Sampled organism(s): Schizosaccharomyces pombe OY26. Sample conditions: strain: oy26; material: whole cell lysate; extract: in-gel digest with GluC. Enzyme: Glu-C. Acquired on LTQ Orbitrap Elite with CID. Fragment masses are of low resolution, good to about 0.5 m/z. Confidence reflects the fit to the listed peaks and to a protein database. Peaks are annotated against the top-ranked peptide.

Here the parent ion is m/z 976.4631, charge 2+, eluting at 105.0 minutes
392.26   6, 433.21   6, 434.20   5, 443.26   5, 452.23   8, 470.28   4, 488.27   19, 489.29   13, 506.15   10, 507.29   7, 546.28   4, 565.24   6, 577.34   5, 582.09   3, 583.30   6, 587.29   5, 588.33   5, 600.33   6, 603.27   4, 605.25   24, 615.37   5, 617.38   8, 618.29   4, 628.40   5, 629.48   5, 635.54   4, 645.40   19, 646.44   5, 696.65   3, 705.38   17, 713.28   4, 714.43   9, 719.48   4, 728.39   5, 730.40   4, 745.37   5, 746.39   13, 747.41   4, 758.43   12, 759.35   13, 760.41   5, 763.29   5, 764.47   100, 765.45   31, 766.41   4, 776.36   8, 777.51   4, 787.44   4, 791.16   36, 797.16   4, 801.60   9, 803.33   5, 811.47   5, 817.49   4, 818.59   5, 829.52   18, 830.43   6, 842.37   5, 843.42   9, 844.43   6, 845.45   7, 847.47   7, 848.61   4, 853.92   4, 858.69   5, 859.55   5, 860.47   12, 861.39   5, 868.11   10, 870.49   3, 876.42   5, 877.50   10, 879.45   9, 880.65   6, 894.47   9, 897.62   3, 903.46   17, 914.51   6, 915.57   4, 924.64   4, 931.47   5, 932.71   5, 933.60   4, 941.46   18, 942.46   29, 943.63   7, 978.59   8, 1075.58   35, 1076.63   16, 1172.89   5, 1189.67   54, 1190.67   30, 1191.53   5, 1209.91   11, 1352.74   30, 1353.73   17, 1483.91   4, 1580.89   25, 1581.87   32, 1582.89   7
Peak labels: 488.27 y4, 617.38 y5, 764.47 y6, 879.45 y7, 1075.58 y9, 1189.67 y10, 1352.74 y11, 1580.89 y13, 791.16 y13(2+), 877.50 b8, 470.28 y4-H2O, 452.23 b5-NH3, 583.30 b6-NH3, 745.37 b7-H2O, 746.39 b7-NH3, 860.47 b8-NH3, 618.29 y5 M+1, 765.45 y6 M+1, 1076.63 y9 M+1, 1190.67 y10 M+1, 1353.73 y11 M+1
Peptide candidates:
* SIGNPMYNVPDFERIAE: 0.75
* SIGNPMYNPVDFERIAE: 0.25
Observed mass: 1950.912 Da